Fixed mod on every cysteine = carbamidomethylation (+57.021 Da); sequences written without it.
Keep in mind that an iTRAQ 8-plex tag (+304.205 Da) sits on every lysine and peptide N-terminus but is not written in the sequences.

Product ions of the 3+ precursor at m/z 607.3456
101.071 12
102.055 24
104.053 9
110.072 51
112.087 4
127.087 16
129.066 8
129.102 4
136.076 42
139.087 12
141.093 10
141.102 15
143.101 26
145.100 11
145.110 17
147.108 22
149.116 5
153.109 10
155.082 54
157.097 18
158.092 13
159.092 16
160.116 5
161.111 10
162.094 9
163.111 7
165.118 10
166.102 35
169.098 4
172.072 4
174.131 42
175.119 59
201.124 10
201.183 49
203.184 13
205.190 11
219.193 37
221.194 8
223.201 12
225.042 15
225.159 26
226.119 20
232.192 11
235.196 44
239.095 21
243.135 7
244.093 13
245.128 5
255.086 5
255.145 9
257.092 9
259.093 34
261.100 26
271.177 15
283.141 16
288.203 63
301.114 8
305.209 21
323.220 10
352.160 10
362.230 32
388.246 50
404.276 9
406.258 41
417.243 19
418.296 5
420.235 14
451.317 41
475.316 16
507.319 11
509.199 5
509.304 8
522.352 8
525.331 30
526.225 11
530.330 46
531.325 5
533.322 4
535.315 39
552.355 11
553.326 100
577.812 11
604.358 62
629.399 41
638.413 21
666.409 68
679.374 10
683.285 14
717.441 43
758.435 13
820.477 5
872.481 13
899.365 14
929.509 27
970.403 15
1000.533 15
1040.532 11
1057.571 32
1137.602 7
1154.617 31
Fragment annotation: 175.119 [y1] | 288.203 [y2] | 417.243 [y3] | 530.330 [y4] | 629.399 [y5] | 758.435 [y6] | 872.481 [y7] | 929.509 [y8] | 1000.533 [y9] | 1057.571 [y10] | 1154.617 [y11] | 577.812 [y11^2] | 406.258 [b1] | 553.326 [b2] | 666.409 [b3] | 820.477 [b5] | 158.092 [y1-17] | 271.177 [y2-17] | 1040.532 [y10-17] | 1137.602 [y11-17] | 535.315 [b2-18] | 525.331 [a2] | 638.413 [a3] | 226.119 [internal PGA] | 283.141 [internal PGAG] | 301.114 [internal GNE] | 526.225 [internal PGAGNE] | 102.055 [Imm-E] | 112.087 [Imm-R-17]
Call: TFLPGAGNEVLELR, probability 99%
Chemical formula: C75[13C]7H134N21[15N]O24
Calculated monoisotopic mass: 1819.0147 Da
Error: +0.2 ppm
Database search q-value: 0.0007
Neutral mass: 1819.015 Da
Residues the ladder does not order: none

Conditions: The peptides come from proteins digested with trypsin. Data were collected on Q Exactive.